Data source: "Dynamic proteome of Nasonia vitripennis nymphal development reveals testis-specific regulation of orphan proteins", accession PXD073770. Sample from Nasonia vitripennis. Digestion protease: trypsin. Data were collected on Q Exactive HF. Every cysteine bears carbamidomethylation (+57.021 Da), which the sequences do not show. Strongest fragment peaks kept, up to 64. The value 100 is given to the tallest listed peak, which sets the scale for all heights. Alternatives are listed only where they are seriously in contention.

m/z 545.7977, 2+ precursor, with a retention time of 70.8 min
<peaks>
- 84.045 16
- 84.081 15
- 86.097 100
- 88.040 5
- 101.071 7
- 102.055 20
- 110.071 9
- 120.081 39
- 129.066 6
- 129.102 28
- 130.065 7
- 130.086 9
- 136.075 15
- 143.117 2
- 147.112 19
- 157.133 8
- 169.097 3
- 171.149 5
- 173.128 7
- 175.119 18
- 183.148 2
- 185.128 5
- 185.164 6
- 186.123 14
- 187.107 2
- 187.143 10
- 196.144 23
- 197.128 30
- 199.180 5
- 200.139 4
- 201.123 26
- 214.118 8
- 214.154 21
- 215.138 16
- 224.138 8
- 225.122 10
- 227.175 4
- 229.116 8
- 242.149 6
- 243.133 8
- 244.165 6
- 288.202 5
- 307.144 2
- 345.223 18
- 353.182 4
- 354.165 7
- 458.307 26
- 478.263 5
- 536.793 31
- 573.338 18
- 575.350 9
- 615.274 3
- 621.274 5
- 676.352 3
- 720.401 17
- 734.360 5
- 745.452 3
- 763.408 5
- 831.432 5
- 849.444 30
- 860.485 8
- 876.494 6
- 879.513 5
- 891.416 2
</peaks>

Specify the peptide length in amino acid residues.
Peptide length = 9 residues.

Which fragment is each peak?
- immonium E-H2O, 84.045
- immonium L/I, 86.097
- immonium D, 88.040
- a1, 101.071
- immonium E, 102.055
- immonium F, 120.081
- y1, 175.119
- internal DI-CO, 201.123
- a2, 214.154
- internal IE-CO, 215.138
- b2-H2O, 224.138
- b2-NH3, 225.122
- internal DI, 229.116
- b2, 242.149
- internal IE, 243.133
- y2, 288.202
- y3, 345.223
- b3-H2O, 353.182
- b3-NH3, 354.165
- y4, 458.307
- precursor-H2O²⁺, 536.793
- y5, 573.338
- b5-H2O, 615.274
- y6, 720.401
- y7-H2O, 831.432
- y7, 849.444

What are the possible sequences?
QIEFDIGIR
Probability correct: 99%